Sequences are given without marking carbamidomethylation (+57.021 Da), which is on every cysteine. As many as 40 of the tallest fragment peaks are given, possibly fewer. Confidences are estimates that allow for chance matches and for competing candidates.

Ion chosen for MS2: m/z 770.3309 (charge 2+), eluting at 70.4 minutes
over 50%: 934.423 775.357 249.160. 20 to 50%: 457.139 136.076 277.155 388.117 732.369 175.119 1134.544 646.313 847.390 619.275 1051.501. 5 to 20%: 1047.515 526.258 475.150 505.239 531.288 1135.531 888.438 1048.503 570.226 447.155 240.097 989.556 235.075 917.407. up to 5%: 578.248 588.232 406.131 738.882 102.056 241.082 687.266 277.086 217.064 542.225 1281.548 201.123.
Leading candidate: EEM[Oxidation]SLSDLNSQDR
Probability: 99%
Formula: C59H98N18O28S; Bonds covered: 8 of 12; Organism: Homo sapiens; Observed mass: 1538.647 Da; Stretches of unproven order: E1-M3, S10-D12
Fragment annotation:
y8	934.423
b3-H2O	388.117
y6	732.369
y1	175.119
y10	1134.544
y7	847.390
y5	619.275
y9	1047.515
b4-H2O	475.150
y4	505.239
int M[Oxidation]S	235.075
y8-NH3	917.407
b5-H2O	588.232
b3	406.131
a1	102.056
b2-H2O	241.082
int EM[Oxidation]	277.086
int M[Oxidation]S-H2O	217.064
int SL	201.123

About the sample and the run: Species: Homo sapiens. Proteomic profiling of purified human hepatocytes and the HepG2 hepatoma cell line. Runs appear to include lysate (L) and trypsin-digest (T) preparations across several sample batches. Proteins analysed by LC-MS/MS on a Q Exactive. Experimental condition: method: Q Exactive, LC-MS/MS. Protein digestion was performed with trypsin. Fragment ions were generated by HCD.